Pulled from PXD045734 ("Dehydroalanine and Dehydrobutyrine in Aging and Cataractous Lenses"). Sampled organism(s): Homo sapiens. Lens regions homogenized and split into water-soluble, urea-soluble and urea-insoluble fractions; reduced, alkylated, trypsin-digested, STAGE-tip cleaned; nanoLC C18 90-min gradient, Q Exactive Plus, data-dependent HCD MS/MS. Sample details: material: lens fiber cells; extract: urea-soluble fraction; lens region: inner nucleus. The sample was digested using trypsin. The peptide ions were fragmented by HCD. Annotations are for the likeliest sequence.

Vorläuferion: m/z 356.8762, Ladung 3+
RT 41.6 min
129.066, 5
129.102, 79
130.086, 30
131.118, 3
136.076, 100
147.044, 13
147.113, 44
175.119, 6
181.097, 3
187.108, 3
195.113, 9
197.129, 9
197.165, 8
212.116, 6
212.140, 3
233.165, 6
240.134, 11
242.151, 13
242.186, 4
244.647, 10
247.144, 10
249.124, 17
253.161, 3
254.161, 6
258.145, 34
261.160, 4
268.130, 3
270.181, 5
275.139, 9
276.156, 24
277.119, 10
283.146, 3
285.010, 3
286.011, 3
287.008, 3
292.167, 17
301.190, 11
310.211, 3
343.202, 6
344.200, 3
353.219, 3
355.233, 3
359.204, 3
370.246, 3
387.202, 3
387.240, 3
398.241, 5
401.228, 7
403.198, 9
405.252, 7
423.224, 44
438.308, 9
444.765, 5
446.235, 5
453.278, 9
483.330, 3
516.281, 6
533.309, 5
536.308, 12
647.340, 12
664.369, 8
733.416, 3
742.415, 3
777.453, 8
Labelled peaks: {"y1": 147.113, "y2": 276.156, "y3": 423.224, "y3++": 212.116, "y4": 536.308, "y5": 664.369, "y6": 777.453, "y7++": 453.278, "b2": 292.167, "b3": 405.252, "b4": 533.309, "y1-H2O": 129.102, "y1-NH3": 130.086, "y2-H2O": 258.145, "y5-NH3": 647.340, "y7-NH3++": 444.765, "b2-NH3": 275.139, "b3-H2O": 387.240, "b4-NH3": 516.281, "int. IF-CO": 233.165, "int. IQ": 242.151, "int. KI": 242.186, "int. FE-CO": 249.124, "int. IF": 261.160, "int. FE": 277.119, "int. IQI": 355.233, "int. KIQ": 370.246, "int. KIQI": 483.330, "immonium Y": 136.076}
ID: YKIQIFEK (99%)
Chemical formula: C52H81N11O13 | Theoretical neutral mass: 1067.6015 Da | Mass error: +4.9 ppm | Matched intensity: 73% | From protein: Gamma-crystallin S (CRYGS, P22914) | Position in protein: 94-101 | Species: Homo sapiens | Measured neutral mass: 1067.607 Da | Cleavage: one end was not made by the enzyme | Residues the ladder does not order: none